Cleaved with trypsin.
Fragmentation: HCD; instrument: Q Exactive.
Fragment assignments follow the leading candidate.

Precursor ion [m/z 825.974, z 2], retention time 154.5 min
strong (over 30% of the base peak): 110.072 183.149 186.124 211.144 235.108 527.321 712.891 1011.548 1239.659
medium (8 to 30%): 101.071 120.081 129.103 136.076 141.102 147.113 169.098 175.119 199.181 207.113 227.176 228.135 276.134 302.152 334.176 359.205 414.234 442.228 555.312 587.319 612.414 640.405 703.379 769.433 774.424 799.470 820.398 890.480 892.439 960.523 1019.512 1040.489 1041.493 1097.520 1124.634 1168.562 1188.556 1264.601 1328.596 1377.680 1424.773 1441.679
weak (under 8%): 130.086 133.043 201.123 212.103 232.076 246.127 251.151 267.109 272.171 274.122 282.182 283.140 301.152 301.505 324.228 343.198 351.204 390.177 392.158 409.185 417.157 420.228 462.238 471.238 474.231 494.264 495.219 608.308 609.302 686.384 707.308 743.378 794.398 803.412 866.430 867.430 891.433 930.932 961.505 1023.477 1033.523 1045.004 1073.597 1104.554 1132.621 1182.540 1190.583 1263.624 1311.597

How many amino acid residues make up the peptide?
It contains 14 residues.

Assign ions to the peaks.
[(175.119, "y1"), (199.181, "a2"), (227.176, "b2"), (272.171, "y2"), (359.205, "y3"), (414.234, "int(LK(cam)D)"), (474.231, "y4"), (527.321, "b4"), (587.319, "y5"), (640.405, "b5"), (686.384, "y6"), (712.891, "y12^2"), (769.433, "y13^2"), (799.470, "y7"), (1011.548, "y9"), (1124.634, "y10"), (1239.659, "y11"), (1424.773, "y12")]

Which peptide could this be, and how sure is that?
LLK(cam)DLPDLVLDSPR
Probability correct: 90%

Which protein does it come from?
Programmed cell death protein 4 (PDCD4, Q98TX3, Gallus gallus), residues 241 to 254.

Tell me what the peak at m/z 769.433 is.
The m/z 769.433 peak is y13^2, meaning the last 13 residues (LKDLPDLVLDSPR), charge 2+.

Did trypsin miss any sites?
It has none.